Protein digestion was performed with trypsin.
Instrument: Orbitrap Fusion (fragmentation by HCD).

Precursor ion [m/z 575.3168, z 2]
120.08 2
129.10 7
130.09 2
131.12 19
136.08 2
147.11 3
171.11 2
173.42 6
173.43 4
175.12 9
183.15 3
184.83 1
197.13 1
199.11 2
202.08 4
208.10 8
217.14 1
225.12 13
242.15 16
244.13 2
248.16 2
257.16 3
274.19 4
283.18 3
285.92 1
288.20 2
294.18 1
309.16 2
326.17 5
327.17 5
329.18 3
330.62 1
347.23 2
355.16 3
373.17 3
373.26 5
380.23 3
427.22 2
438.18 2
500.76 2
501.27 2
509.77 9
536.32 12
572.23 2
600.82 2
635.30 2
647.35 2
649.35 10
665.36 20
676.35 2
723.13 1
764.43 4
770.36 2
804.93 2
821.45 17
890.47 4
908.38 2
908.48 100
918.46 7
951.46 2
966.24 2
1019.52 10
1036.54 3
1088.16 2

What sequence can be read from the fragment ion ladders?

Precursor m/z 575.3168 at 2+ works out to 1148.619 Da neutral mass.

y series, read from the C-terminus, starting from water plus a proton (19.018):
y1 175.12: +156.10 = R
y2 274.19: +99.07 = V
y3 373.26: +99.07 = V
y4 536.32: +163.06 = Y
y5 665.36: +129.04 = E
y6 764.43: +99.07 = V
y7 821.45: +57.02 = G
y8 908.48: +87.03 = S
y9 1036.54: +128.06 = Q
From the end of the y ladder to the whole peptide (MH+): 113.09 = L/I

b series from the N-terminal end, starting value H+ (1.007):
b2 242.15: +241.14 = a gap that could be L/I + Q
b3 329.18: +87.03 = S

Sequence matched: LQSGVEYVVR (theoretical mass 1148.619 Da). The ladders do not distinguish L from I.

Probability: 99%
Peak assignments:
  175.12 y1
  274.19 y2
  373.26 y3
  536.32 y4
  665.36 y5
  764.43 y6
  821.45 y7
  908.48 y8
  1036.54 y9
  242.15 b2
  329.18 b3
  257.16 y2-NH3
  647.35 y5-H2O
  890.47 y8-H2O
  1019.52 y9-NH3
  509.77 y9-H2O 2+
  225.12 b2-NH3
  244.13 internal SGV
  373.17 internal SGVE
  136.08 Y immonium